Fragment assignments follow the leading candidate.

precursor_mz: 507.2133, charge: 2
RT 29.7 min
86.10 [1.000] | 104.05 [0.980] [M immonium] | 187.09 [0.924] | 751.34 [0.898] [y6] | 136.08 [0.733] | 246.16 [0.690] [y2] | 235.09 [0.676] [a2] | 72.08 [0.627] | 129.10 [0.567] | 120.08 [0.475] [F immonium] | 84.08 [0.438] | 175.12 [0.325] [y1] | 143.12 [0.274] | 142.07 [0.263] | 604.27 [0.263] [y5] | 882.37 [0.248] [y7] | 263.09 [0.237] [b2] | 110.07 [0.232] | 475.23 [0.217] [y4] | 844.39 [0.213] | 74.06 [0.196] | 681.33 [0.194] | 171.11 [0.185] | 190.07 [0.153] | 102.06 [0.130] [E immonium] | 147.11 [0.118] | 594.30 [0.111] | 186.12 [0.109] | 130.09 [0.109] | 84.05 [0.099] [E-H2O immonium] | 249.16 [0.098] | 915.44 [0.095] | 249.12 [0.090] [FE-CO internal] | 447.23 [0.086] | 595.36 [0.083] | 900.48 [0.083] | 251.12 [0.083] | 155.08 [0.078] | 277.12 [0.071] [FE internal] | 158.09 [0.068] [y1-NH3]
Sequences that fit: {"MMFENDAR": 0.99}
PTMs: none | Formula: C41H64N12O14S2 | Monoisotopic mass: 1012.4106 Da | Precursor mass error: +1.4 ppm | Matched intensity: 44% | Bonds covered: 6 of 7 | Protein match: Phenylalanine--tRNA ligase alpha subunit (pheS, Q1D6E0) | Organism: Myxococcus xanthus | Neutral mass: 1012.412 Da
Likely also present: VAYSFSANR, charge 2, m/z 507.75; its peaks: b2 = 171.11, y4 = 447.23, y5 = 594.30, y6 = 681.33, y7 = 844.39, y8 = 915.44

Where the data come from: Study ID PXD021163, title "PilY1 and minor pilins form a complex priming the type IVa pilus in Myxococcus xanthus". Taxon: Myxococcus xanthus DK 1622. Experimental condition: strain: DK1622 derivative. The proteins had been digested by trypsin. Tandem mass spectra were obtained on Q Exactive.